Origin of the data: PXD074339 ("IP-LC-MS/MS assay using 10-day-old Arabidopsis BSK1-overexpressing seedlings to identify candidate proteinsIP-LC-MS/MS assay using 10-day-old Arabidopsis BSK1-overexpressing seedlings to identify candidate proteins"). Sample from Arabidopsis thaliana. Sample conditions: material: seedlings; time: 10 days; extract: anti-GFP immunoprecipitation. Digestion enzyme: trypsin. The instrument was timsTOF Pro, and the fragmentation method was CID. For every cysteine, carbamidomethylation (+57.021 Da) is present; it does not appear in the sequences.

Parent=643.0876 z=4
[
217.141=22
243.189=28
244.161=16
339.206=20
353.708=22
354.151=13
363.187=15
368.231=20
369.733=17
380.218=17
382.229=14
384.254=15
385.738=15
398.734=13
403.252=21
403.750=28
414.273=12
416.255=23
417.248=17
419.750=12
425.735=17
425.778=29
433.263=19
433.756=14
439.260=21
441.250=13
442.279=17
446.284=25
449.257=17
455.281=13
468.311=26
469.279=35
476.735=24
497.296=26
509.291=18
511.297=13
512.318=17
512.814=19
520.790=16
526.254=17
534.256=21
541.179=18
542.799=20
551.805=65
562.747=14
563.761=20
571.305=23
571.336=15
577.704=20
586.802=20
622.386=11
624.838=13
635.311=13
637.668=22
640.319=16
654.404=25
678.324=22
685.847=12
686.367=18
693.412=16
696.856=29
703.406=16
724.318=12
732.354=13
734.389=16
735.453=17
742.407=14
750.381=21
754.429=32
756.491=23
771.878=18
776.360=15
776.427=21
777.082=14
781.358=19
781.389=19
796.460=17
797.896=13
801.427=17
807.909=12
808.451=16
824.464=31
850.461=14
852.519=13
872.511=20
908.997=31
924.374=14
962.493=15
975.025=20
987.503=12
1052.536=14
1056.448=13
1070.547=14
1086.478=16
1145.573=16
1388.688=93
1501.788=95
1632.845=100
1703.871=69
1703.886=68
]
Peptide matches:
1) ATAHKLMIAMLNGDERFVEPTPK 90%
Mods: none
Monoisotopic mass: 2568.3192 Da
Explained intensity: 28%
Bond coverage: 8 of 22
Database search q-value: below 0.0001
Measured neutral mass: 2568.321 Da
Assigned peaks: b4-H2O+ (363.187); int(RFV) (403.252); b8++ (433.756); y4+ (442.279); b9++ (469.279); b5+ (509.291); y9-H2O++ (542.799); y9++ (551.805); b6+ (622.386); y12-H2O++ (685.847); b14++ (734.389); y14-H2O++ (807.909); y12+ (1388.688); y13+ (1501.788); y14+ (1632.845); y15+ (1703.871)